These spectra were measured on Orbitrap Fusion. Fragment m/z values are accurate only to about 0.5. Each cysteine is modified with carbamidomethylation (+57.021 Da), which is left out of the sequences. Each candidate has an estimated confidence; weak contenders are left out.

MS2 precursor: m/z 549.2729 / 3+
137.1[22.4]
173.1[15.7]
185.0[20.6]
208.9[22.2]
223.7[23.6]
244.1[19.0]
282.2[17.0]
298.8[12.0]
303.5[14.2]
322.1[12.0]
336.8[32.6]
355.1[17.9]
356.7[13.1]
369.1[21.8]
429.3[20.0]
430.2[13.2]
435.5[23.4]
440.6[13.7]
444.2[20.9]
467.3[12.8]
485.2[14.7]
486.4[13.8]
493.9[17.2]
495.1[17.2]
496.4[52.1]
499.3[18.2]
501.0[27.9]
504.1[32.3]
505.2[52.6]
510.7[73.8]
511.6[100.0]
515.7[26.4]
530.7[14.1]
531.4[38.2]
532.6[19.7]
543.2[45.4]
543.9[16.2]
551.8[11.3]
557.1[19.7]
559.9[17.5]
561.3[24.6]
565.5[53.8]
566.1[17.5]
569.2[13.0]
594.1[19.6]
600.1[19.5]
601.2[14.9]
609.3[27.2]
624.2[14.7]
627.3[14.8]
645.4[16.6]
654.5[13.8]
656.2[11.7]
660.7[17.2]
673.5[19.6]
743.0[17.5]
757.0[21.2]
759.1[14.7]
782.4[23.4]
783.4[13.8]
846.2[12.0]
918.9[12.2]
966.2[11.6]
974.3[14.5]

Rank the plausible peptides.
LR(+10)R(+10)PEGASNESER(+10)D [99%]

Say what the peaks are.
223.7: b3 2+, 336.8: b5 2+, 444.2: b8 2+, 505.2: b13 3+, 511.6: y13 3+, 565.5: b10 2+, 609.3: b11 2+, 757.0: b13 2+, 759.1: y6, 846.2: y7, 974.3: y9

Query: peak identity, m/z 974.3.
Identity of m/z 974.3: y9 - the last 9 residues (GASNESERD), charge 1+.

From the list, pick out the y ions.
y6, y7, y9 and y13.